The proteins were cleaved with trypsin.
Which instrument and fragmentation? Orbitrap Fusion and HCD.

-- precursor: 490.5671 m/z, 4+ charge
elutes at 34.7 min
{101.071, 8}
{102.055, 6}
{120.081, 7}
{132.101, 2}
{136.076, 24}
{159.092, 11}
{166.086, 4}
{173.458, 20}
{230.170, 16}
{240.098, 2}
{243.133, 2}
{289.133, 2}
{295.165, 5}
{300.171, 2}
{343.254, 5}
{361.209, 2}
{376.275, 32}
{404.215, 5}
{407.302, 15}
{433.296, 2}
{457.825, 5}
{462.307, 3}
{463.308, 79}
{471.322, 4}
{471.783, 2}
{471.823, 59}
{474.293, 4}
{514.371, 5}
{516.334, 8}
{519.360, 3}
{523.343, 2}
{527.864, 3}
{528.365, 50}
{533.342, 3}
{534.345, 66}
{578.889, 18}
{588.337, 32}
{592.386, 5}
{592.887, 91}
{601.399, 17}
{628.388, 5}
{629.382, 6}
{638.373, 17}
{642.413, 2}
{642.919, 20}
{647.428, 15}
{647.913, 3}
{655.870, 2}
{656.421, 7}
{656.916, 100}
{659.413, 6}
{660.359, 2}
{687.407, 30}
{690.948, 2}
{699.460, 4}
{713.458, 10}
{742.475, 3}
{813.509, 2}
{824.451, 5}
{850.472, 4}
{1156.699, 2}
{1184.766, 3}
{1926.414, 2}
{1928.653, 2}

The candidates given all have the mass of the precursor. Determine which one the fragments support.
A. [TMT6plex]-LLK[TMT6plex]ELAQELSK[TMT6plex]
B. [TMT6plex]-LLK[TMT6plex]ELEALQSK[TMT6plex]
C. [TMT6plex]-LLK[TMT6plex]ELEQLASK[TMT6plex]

[TMT6plex]-LLK[TMT6plex]ELEQLASK[TMT6plex], listed as C. The matched b and y ions number 6 for A, 8 for B and 12 for C.

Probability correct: 0.99
Ion assignments: 101.07 (immonium Q), 102.06 (immonium E), 230.17 (tag ion), 243.13 (int. EL), 343.25 (b1), 376.28 (y1), 407.30 (b3++), 463.31 (y2), 471.82 (b4++), 516.33 (y3-H2O), 519.36 (b5-H2O++), 528.37 (b5++), 534.35 (y3), 592.89 (b6++), 647.43 (y4), 647.91 (b7-H2O++), 656.92 (b7++), 713.46 (b8++), 1184.77 (b6)